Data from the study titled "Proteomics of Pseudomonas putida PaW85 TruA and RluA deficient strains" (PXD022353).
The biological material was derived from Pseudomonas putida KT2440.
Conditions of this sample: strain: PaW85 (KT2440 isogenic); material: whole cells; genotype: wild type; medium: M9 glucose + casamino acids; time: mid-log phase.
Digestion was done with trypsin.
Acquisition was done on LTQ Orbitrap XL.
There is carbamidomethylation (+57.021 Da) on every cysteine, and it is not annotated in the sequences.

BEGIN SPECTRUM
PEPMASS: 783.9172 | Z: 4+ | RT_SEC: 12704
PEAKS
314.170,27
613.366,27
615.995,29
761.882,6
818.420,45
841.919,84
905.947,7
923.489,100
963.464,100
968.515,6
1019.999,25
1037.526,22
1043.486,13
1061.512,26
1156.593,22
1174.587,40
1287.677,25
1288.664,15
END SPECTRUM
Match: MVAGTSHLYTLLPIIEAADVTGHEPAQVAK
Assignment confidence: low
Other contenders: -
Ions assigned:
- y18^2, 923.489
- y16^2, 818.420
- b11, 1174.587
- y18^3, 615.995
- int(IEA), 314.170
- y6, 613.366
- b10, 1061.512
- b12, 1287.677
- b11-H2O, 1156.593
- y15^2, 761.882